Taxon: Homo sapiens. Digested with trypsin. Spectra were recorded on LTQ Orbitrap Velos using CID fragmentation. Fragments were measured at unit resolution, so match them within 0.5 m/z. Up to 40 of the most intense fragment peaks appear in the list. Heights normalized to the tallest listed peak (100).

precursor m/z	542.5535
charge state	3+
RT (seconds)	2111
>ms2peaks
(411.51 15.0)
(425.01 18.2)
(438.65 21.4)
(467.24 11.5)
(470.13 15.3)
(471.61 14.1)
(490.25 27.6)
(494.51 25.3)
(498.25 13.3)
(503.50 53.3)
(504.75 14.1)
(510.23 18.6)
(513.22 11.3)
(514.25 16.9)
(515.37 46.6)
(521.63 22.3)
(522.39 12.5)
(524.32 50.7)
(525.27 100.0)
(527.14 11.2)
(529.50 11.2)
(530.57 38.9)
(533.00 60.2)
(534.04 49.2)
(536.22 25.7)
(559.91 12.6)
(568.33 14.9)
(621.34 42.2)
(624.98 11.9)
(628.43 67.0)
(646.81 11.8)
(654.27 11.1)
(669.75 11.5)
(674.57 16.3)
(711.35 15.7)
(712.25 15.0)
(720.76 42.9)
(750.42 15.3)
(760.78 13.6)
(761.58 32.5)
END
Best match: DAM[+15.9949]HEM[+15.9949]EEMIETK
Estimated confidence: 0.99
Modifications: oxidation on M3 and oxidation on M6 | Formula: C64H104N16O27S3 | Error: -2.0 ppm | Backbone bonds with an ion: 5 of 12 | From protein: Nucleolar protein 14 (NOP14, P78316) | Location: 523-535 | Organism: Homo sapiens | Neutral mass: 1624.639 Da | Order not fixed by the main ion series: D1-A2, H4-E7, I10-K13
Explained peaks:
503.50 → b8^2
720.76 → y11^2
621.34 → y5
490.25 → y4
438.65 → b7^2
750.42 → y6
646.81 → y10^2